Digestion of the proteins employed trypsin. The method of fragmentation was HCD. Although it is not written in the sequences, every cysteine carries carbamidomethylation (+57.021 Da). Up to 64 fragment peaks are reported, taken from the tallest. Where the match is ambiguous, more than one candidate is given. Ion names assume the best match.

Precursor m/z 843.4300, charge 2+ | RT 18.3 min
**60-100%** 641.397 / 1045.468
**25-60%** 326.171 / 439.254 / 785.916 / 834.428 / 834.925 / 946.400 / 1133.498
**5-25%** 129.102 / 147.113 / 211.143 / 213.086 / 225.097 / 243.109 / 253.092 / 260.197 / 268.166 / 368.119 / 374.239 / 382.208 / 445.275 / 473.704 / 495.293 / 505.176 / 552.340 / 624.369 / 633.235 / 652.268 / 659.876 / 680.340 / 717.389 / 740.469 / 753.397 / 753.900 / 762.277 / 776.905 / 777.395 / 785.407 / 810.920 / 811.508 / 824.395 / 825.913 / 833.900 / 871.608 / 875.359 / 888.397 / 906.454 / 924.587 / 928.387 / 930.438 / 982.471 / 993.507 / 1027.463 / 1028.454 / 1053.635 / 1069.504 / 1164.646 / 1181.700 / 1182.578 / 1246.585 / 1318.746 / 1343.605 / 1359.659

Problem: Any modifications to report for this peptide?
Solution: Yes, report deamidation on N1.

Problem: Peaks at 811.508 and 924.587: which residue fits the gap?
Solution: The step is 113.079; leucine or isoleucine (L/I) has residue mass 113.084 and matches it.

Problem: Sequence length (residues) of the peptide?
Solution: 15 amino acid residues.

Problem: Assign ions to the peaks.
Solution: y1 147.11, y2 260.20, y3 374.24, y4 445.28, y6 641.40, y7 740.47, y8 811.51, y9 924.59, y10 1053.64, y11 1181.70, y12 1318.75, y12^2 659.88, y13^2 717.39, y14^2 785.92, b2 253.09, b3 368.12, b4 505.18, b5 633.24, b6 762.28, b7 875.36, b8 946.40, b8^2 473.70, b9 1045.47, y1-H2O 129.10, y6-NH3 624.37, y11-NH3 1164.65, y14-H2O^2 776.91, y14-NH3^2 777.40, b8-H2O 928.39, b9-H2O 1027.46, b9-NH3 1028.45, a2 225.10, p-H2O^2 834.43, p-NH3^2 834.93, internal AVP 268.17, internal PVAN 382.21, internal PVANL 495.29

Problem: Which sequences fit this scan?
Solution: N[+0.9840]HDHQEIAVPVANLK
Est. probability: 90%